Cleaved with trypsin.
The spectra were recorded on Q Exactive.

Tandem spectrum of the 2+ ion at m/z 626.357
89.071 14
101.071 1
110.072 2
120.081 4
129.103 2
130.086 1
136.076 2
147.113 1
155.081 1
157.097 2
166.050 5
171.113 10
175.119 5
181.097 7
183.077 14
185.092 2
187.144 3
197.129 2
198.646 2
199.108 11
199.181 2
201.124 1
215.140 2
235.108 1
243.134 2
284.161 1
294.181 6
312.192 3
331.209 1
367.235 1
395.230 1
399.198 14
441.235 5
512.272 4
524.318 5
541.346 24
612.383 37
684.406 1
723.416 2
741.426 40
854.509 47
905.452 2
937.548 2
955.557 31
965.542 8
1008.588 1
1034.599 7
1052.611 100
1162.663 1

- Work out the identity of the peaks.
  y1 +R 175.12
y3 +GV 331.21
y5 +PL 541.35
y6 +A 612.38
y7 +E 741.43
y8 +L 854.51
y9 +T 955.56
y10 +P 1052.61
y5-NH3 524.32
y7-H2O 723.42
y9-H2O 937.55
y10-H2O 1034.60
y11-H2O 1162.66
b2-NH3 183.08
internal GV-CO 129.10
internal GV 157.10
internal LG 171.11
internal PT-H2O 181.10
internal TL-CO 187.14
internal TL-H2O 197.13
internal PT 199.11
internal TL 215.14
internal LE 243.13
internal PTL-H2O 294.18
internal PTL 312.19
internal PLGV 367.24
internal PTLE 441.24
internal PTLEA 512.27
imm. Q 101.07

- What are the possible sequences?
  AQPTLEAPLGVR
Reliability: high

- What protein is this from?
  Lipoprotein (FUT82_00660, A0AAE6IR85, Treponema phagedenis), residues 33 to 44.

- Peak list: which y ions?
  y1, y3, y5, y6, y7, y8, y9 and y10.